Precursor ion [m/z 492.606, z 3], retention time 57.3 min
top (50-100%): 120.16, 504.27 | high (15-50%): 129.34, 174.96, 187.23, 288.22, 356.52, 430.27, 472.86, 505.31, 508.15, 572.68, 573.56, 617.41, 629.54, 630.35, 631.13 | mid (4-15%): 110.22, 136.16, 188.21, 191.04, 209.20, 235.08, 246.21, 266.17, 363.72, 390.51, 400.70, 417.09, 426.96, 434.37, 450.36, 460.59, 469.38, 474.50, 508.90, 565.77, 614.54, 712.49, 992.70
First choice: FAHKLDFLSELR
P(correct): 0.99
Modifications: none
Calculated monoisotopic mass: 1474.7932 Da
Matched intensity: 48%
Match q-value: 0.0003
Neutral mass: 1474.796 Da
Peaks accounted for: 110.22 is immonium H | 120.16 is immonium F | 174.96 is y1 | 191.04 is a2 | 209.20 is y3^2 | 288.22 is y2 | 417.09 is y3 | 430.27 is b7^2 | 504.27 is y4 | 505.31 is y4+i | 617.41 is y5 | 629.54 is y10^2 | 712.49 is b6 | 992.70 is y8

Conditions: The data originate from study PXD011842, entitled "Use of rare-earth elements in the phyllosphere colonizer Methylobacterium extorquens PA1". Derived from Methylorubrum extorquens PA1. Protein cleavage by trypsin. The peptide ions were fragmented by HCD; the mass spectrometer was Orbitrap Fusion. Fragment m/z values are accurate only to about 0.5.